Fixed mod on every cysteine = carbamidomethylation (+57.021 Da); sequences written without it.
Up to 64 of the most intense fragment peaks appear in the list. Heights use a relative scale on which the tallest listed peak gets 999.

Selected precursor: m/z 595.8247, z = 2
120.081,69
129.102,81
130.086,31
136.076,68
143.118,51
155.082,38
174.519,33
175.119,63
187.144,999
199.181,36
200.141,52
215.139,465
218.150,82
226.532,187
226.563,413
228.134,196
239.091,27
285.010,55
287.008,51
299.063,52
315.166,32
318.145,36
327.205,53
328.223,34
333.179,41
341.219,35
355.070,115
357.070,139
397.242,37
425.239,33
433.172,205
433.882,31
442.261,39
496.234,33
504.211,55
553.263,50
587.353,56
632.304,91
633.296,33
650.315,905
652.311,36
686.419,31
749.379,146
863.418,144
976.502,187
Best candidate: TLLNVPGYDAK
Reliability: very high, 99%
Modifications: none
Error: +0.5 ppm
Intensity explained: 74%
Measured neutral mass: 1189.635 Da
Order not fixed by the main ion series: T1-L2, A10-K11
Matched peaks:
y2+ +AK 218.150
y3+ +D 333.179
y4+ +Y 496.234
y5+ +G 553.263
y6+ +P 650.315
y7+ +V 749.379
y8+ +N 863.418
y9+ +L 976.502
b2+ +TL 215.139
b3+ +L 328.223
b4+ +N 442.261
y1-H2O+ 129.102
y1-NH3+ 130.086
y2-H2O+ 200.141
y3-H2O+ 315.166
y6-H2O+ 632.304
y6-NH3+ 633.296
b4-NH3+ 425.239
a2+ 187.144
internal-PG 155.082
internal-LN 228.134
internal-PGY 318.145
internal-LNV 327.205
internal-LLN 341.219
internal-PGYD 433.172
internal-PGYDA 504.211
Y immonium 136.076

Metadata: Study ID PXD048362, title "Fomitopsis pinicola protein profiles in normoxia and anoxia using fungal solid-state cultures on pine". Source species: Fomitopsis pinicola. Digestion protease: trypsin. MS used: Orbitrap Exploris 480.